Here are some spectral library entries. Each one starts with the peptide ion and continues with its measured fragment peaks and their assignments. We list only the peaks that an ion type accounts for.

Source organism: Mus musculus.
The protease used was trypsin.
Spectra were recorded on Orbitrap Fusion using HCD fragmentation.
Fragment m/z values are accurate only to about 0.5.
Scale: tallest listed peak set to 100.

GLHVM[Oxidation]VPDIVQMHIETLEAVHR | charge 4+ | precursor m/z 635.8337
1. [157.05, 66%] = y1-H2O
2. [175.07, 64%] = y1
3. [308.10, 68%] = b3
4. [312.17, 54%] = y2
5. [407.23, 78%] = b4
6. [408.30, 19%] = b4+i
7. [411.23, 73%] = y3
8. [482.25, 100%] = y4
9. [483.24, 30%] = y4+i
10. [521.64, 38%] = y13(3+)
11. [554.25, 60%] = b5
12. [555.26, 29%] = b5+i
13. [603.03, 60%] = y10(2+) or b11(2+)
14. [611.34, 93%] = y5
15. [630.14, 52%] = y16(3+)
16. [653.42, 70%] = b6
17. [724.33, 68%] = y6
18. [732.25, 61%] = y12(2+)
19. [849.40, 42%] = b15-H2O(2+)
20. [865.43, 50%] = b8
21. [896.10, 32%] = y15(2+)
22. [909.28, 35%] = b16(2+)
23. [936.49, 35%] = y8-H2O
24. [944.61, 60%] = y16(2+)
25. [954.32, 76%] = y8
26. [956.50, 36%] = b17-H2O(2+)
27. [1065.44, 20%] = b19(2+)
28. [1067.58, 39%] = y9
29. [1068.52, 16%] = y9+i
30. [1077.62, 18%] = b10
31. [1204.66, 26%] = y10
32. [1205.76, 16%] = y10+i
ID confidence: confident, 98%

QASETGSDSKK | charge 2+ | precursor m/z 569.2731
1. [129.13, 3%] = y1-H2O
2. [147.04, 5%] = y1
3. [171.98, 6%] = a2
4. [182.11, 3%] = b2-H2O
5. [200.01, 5%] = b2
6. [275.25, 3%] = y2
7. [362.13, 4%] = y3
8. [398.08, 4%] = b4-H2O
9. [560.49, 100%] = precursor-H2O(2+)
10. [561.21, 19%] = precursor-NH3(2+)
11. [621.21, 12%] = y6
12. [622.38, 5%] = y6+i
13. [722.33, 12%] = y7
14. [723.28, 5%] = y7+i
15. [758.23, 1%] = b8-H2O
16. [759.22, 3%] = b8-NH3
17. [833.32, 1%] = y8-H2O
18. [851.38, 3%] = y8
19. [938.45, 9%] = y9
20. [939.48, 6%] = y9+i
21. [973.39, 2%] = b10-H2O
ID confidence: confident, 99%

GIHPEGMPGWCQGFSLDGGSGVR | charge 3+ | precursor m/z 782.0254
1. [157.05, 78%] = y1-H2O
2. [158.99, 75%] = imm. W
3. [175.09, 42%] = y1
4. [308.22, 19%] = b3
5. [313.27, 14%] = y3-H2O
6. [331.13, 16%] = y3
7. [418.24, 16%] = y4
8. [475.31, 16%] = y5
9. [532.19, 85%] = y6
10. [590.66, 23%] = y12(2+)
11. [647.38, 53%] = y7 or b12(2+)
12. [675.77, 37%] = b13(2+)
13. [722.34, 55%] = b7
14. [760.36, 40%] = y8
15. [812.33, 31%] = y16(2+)
16. [847.46, 100%] = y9
17. [848.50, 31%] = y9+i
18. [858.31, 24%] = b9-H2O
19. [876.43, 24%] = b9
20. [994.58, 30%] = y10
21. [995.50, 23%] = y10+i
22. [1051.47, 92%] = y11
23. [1052.46, 30%] = y11+i
24. [1179.74, 36%] = y12
25. [1180.73, 16%] = y12+i
26. [1265.57, 16%] = y13-NH3 or a12
ID confidence: confident, 99%

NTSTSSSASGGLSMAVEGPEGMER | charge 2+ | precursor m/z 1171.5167
1. [175.08, 17%] = y1
2. [215.98, 16%] = b2
3. [304.27, 15%] = y2
4. [386.18, 18%] = b4-H2O
5. [473.20, 12%] = b5-H2O
6. [492.29, 18%] = y4
7. [718.27, 24%] = y6 or b8-H2O
8. [775.26, 100%] = y7
9. [776.27, 24%] = y7+i
10. [806.35, 10%] = b9-NH3
11. [823.36, 9%] = b9
12. [904.38, 69%] = y8
13. [905.45, 23%] = y8+i
14. [937.41, 12%] = b11
15. [1003.37, 41%] = y9
16. [1004.49, 19%] = y9+i
17. [1074.44, 51%] = y10
18. [1075.39, 24%] = y10+i
19. [1162.44, 17%] = precursor-H2O(2+)
20. [1205.43, 42%] = y11
21. [1251.60, 8%] = b14-NH3
22. [1292.61, 50%] = y12
23. [1293.60, 34%] = y12+i
24. [1322.54, 9%] = b15-NH3
25. [1405.62, 25%] = y13
26. [1462.64, 19%] = y14
27. [1519.68, 34%] = y15
28. [1520.68, 16%] = y15+i
29. [1606.70, 25%] = y16
30. [1677.83, 10%] = y17
31. [1678.71, 10%] = y17+i
ID confidence: confident, 99%

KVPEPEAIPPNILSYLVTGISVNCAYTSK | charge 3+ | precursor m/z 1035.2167
1. [129.16, 18%] = y1-H2O
2. [136.16, 25%] = imm. Y
3. [234.17, 12%] = y2
4. [335.22, 21%] = y3
5. [376.24, 12%] = b7(2+)
6. [498.28, 18%] = y4
7. [622.34, 12%] = y12(2+)
8. [643.45, 24%] = b12(2+)
9. [672.37, 12%] = y6
10. [786.40, 29%] = y7
11. [816.16, 62%] = b15-H2O(2+)
12. [825.23, 43%] = b15(2+)
13. [864.53, 84%] = b8
14. [865.57, 55%] = b8+i
15. [881.81, 100%] = b16(2+)
16. [885.50, 31%] = y8
17. [930.82, 32%] = b17(2+)
18. [972.51, 94%] = y9
19. [973.51, 64%] = y9+i
20. [981.69, 40%] = b18(2+)
21. [1085.55, 34%] = y10
22. [1120.83, 37%] = y21(2+)
23. [1125.51, 37%] = y11-NH3
24. [1142.56, 94%] = y11
25. [1143.58, 72%] = y11+i
26. [1243.59, 81%] = y12
27. [1244.61, 66%] = y12+i
28. [1342.70, 31%] = y13
ID confidence: confident, 99%